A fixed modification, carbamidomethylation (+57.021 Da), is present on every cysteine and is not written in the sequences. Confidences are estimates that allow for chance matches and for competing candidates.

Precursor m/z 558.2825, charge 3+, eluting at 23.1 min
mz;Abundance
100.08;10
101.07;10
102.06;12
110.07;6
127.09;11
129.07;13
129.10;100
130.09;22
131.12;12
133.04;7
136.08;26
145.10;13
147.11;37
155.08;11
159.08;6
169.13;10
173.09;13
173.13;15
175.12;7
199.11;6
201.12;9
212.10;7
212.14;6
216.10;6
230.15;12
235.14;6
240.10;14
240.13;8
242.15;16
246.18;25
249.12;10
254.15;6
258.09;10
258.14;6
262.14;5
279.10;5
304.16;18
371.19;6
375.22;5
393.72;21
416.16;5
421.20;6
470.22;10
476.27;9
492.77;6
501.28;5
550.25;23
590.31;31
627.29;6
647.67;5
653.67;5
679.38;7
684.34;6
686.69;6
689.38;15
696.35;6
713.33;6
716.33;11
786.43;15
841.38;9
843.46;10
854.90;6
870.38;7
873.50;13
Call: KTPCGTANGPVNTEVK 0.99
Calculated mass: 1671.8250 Da
Precursor error: +0.4 ppm
Matched intensity: 47%
Protein match: PHD finger protein 12 (PHF12, Q96QT6)
Protein positions: 531-546
Protein's organism: Homo sapiens
Stretches of unproven order: K1-T2, P3-A7
Peak identities:
* 102.06 = imm(E)
* 129.10 = y1-H2O
* 130.09 = y1-NH3
* 133.04 = imm(C(cam))
* 147.11 = y1
* 212.14 = b2-H2O
* 230.15 = b2
* 246.18 = y2
* 254.15 = int(GPV)
* 375.22 = y3
* 393.72 = y7^2
* 416.16 = int(TPCG)
* 476.27 = y4
* 590.31 = y5
* 627.29 = b6-H2O
* 689.38 = y6
* 716.33 = b7
* 786.43 = y7
* 843.46 = y8
* 870.38 = b9-NH3

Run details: Taxon: Homo sapiens. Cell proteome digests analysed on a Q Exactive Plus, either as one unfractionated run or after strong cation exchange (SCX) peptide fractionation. Conditions of this sample: method: strong cation exchange fractionation; extract: strong cation exchange peptide fraction; fraction: SCX fraction 4. Proteins were digested with trypsin. Fragmentation method: HCD.